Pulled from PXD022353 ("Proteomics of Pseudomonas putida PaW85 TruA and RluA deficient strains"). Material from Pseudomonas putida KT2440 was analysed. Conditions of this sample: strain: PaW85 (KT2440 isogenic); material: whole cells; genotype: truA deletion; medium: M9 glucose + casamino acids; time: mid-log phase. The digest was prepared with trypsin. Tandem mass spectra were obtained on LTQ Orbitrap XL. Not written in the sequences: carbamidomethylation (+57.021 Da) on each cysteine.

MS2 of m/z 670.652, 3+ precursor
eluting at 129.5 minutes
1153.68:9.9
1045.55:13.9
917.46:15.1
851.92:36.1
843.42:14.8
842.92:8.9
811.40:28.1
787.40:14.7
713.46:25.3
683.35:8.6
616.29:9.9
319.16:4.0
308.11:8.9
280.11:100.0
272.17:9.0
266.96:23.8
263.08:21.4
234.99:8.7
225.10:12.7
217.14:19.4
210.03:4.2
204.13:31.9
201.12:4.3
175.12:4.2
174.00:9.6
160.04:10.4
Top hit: CFEDNSLVKEQVELDGK [high, 90%]
Mods: only the fixed ones | Chemical formula: C85H136N22O32S | Calculated mass: 2008.9412 Da | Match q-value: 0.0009 | From protein: Putative 4-hydroxy-4-methyl-2-oxoglutarate aldolase (PP_2084, Q88L51)
Fragment matches: 201.12 = SL internal | 204.13 = y2+ | 280.11 = a2+ | 308.11 = b2+ | 319.16 = y3+ | 787.40 = y14++ | 842.92 = y15-H2O++ | 843.42 = y15-NH3++ | 851.92 = y15++ | 917.46 = y8+ | 1045.55 = y9+